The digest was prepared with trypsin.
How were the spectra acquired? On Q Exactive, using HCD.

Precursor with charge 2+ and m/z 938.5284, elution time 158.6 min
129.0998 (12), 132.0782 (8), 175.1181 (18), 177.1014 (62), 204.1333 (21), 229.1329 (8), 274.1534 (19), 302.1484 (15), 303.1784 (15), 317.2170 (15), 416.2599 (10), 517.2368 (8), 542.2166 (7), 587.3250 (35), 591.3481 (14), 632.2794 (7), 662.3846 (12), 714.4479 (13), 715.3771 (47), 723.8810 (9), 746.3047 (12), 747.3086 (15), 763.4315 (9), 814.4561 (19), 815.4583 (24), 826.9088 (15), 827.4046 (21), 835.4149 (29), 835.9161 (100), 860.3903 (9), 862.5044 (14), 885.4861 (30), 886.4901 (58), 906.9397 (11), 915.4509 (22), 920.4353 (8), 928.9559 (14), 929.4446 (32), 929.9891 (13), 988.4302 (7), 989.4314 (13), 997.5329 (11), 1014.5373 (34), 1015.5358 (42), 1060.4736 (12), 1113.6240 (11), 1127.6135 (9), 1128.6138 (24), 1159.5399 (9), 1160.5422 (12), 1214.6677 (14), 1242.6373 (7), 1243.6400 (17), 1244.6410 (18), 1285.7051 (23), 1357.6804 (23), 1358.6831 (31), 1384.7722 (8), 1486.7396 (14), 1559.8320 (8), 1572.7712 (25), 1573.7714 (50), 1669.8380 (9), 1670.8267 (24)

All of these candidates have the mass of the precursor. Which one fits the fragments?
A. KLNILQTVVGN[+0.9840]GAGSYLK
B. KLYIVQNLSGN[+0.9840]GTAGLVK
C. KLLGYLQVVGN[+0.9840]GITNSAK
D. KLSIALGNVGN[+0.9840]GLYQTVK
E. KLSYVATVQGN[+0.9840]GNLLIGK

Answer: E
Compare the matched b and y ions: 1 for A, 0 for B, 0 for C, 0 for D and 14 for E.

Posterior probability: 0.95
Fragment ions: 204.13 (y2), 317.22 (y3), 591.35 (b5), 662.38 (b6), 714.45 (y7), 723.88 (b14++), 763.43 (b7), 862.50 (b8), 886.49 (y9), 997.53 (y10-NH3), 1113.62 (y11), 1214.67 (y12), 1285.71 (y13), 1384.77 (y14), 1559.83 (b15)